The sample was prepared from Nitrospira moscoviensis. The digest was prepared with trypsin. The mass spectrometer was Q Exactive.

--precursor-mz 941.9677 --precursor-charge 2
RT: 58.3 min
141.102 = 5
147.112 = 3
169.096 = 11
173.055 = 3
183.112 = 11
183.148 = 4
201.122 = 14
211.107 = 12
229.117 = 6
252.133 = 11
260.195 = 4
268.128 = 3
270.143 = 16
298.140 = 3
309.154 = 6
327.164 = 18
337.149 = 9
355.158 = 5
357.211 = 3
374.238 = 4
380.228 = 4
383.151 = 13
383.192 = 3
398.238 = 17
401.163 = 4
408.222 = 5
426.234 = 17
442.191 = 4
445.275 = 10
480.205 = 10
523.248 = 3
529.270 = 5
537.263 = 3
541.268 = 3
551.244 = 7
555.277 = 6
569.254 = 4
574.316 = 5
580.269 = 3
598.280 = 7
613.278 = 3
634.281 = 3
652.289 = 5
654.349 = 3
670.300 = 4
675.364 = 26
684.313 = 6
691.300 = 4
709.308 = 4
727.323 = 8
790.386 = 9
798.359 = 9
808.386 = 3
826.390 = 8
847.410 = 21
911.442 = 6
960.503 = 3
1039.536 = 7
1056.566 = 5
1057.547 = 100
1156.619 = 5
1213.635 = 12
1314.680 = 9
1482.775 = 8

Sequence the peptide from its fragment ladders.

Precursor m/z 941.9677, charge 2+, neutral mass 1881.921 Da.

y ladder, starting at 19.018 for water plus a proton, read from the C-terminus:
y1 147.112: +128.094 = K
y2 260.195: +113.083 = L/I
y3 374.238: +114.043 = N
y4 445.275: +71.037 = A
y5 574.316: +129.041 = E
y6 675.364: +101.048 = T
y7 790.386: +115.022 = possibly D
y8 847.410: +57.024 = G
y9 960.503: +113.093 = L/I
y10 1057.547: +97.044 = P
y11 1156.619: +99.072 = V
y12 1213.635: +57.016 = G
y13 1314.680: +101.045 = T
y15 1482.775: +168.095 = a gap consistent with A + P
Step from the last y ion to MH+: 400.15 = unidentified residues

For the b series, read from the N-terminus and start from a proton (1.007):
b2 229.117: +228.110 = a gap consistent with D + L/I, or E + V, or M + P
b4 401.163: +172.046 = a gap consistent with D + G
b6 569.254: +168.091 = a gap consistent with A + P
b7 670.300: +101.046 = T
b8 727.323: +57.023 = G
b9 826.390: +99.067 = V

Result: [228.110][172.046][168.091]TGVPLG[115.022]TEANLK, incomplete where a mass is shown. L = Leu or Ile.

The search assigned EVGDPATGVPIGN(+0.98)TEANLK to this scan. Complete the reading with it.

228.110: EV, 228.111 by calculation
172.046: GD, 172.048 by calculation
168.091: PA, 168.090 by calculation
115.022: N(+0.98), 115.027 by calculation
The peptide's calculated mass is 1881.932 Da.

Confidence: very strong
Marked peaks: 147.11 -> y1 | 260.20 -> y2 | 374.24 -> y3 | 445.28 -> y4 | 574.32 -> y5 | 675.36 -> y6 | 790.39 -> y7 | 847.41 -> y8 | 960.50 -> y9 | 1057.55 -> y10 | 1156.62 -> y11 | 1213.64 -> y12 | 1314.68 -> y13 | 1482.78 -> y15 | 229.12 -> b2 | 401.16 -> b4 | 569.25 -> b6 | 670.30 -> b7 | 727.32 -> b8 | 826.39 -> b9 | 357.21 -> y3-NH3 | 1039.54 -> y10-H2O | 211.11 -> b2-H2O | 268.13 -> b3-H2O | 383.15 -> b4-H2O | 480.21 -> b5-H2O | 551.24 -> b6-H2O | 652.29 -> b7-H2O | 709.31 -> b8-H2O | 808.39 -> b9-H2O | 201.12 -> a2 | 141.10 -> int. PA-CO | 169.10 -> int. PA | 173.06 -> int. GD | 252.13 -> int. PAT-H2O | 270.14 -> int. PAT | 327.16 -> int. PATG | 383.19 -> int. PIGN(+0.98) | 426.23 -> int. PATGV | 613.28 -> int. PIGN(+0.98)TE